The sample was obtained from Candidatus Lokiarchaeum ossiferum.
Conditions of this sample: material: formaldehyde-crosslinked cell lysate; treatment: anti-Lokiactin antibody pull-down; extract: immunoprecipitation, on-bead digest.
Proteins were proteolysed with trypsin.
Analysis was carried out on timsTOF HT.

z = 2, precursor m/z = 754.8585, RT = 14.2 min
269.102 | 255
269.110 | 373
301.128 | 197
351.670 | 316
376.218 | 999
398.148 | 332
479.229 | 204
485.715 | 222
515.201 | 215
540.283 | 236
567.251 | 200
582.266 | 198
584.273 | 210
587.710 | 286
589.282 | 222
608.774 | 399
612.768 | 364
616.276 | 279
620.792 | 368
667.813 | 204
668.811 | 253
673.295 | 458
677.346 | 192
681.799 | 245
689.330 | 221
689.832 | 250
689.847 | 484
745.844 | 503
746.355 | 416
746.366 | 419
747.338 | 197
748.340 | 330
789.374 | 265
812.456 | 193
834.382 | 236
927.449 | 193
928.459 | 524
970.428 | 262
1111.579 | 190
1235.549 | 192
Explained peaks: 376.22 y3 +TQK, 927.45 y7, 1111.58 y9 +AL, 689.33 y11++ +HE, 269.11 b2 +MH, 398.15 b3 +E, 582.27 b5 +AL, 970.43 b8 +HNH, 485.72 b8++, 567.25 b9++ +Y, 681.80 b11++ +TQ, 608.77 b10-H2O++, 673.30 b11-NH3++, 745.84 prec-H2O++, 746.36 prec-NH3++, 301.13 int. HY, 689.83 y11++ 13C
Putative peptide: MHEALHNHYTQK
Conf.: confident
Next best: none close
Modifications: none; Formula: C65H97N21O19S; Theoretical neutral mass: 1507.6990 Da; Precursor mass error: +2.3 ppm; Bonds covered: 7 of 11; Specificity: one end was not made by the enzyme; Stretches of unproven order: A4-L5, H6-H8, T10-Q11